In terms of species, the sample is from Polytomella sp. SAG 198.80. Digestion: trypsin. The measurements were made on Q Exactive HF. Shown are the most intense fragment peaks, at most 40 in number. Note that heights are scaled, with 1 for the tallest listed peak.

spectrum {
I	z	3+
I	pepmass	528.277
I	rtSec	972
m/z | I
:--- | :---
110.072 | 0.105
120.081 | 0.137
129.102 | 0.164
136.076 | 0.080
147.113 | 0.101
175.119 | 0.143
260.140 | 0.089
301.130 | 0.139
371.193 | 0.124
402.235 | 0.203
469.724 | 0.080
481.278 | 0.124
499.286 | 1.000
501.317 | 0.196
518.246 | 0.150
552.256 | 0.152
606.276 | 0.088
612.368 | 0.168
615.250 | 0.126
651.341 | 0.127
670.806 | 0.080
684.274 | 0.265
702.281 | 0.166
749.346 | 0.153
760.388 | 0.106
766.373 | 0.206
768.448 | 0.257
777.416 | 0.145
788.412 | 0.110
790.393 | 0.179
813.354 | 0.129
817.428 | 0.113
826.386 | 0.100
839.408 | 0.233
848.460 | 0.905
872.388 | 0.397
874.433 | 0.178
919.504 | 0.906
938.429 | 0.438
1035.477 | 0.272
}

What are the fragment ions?
147.113: y1, 402.235: y4, 499.286: y5, 612.368: y6, 301.130: b2, 615.250: b5, 702.281: b6, 872.388: b8, 129.102: y1-H2O, 481.278: y5-H2O, 684.274: b6-H2O, 110.072: imm. H, 136.076: imm. Y

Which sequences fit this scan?
YHEGQSLGVIPPGTK
Probability correct: 99%

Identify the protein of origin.
ferredoxin--NADP(+) reductase (PPAR00522_LOCUS18055, A0A7S0YNY5, Polytomella parva), residues 97 to 111.

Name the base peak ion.
The peak at m/z 499.286 is the ion y5, which here means the last 5 residues (PPGTK), charge 1+.

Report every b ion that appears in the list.
b2, b5, b6 and b8.

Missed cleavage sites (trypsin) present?
None were missed.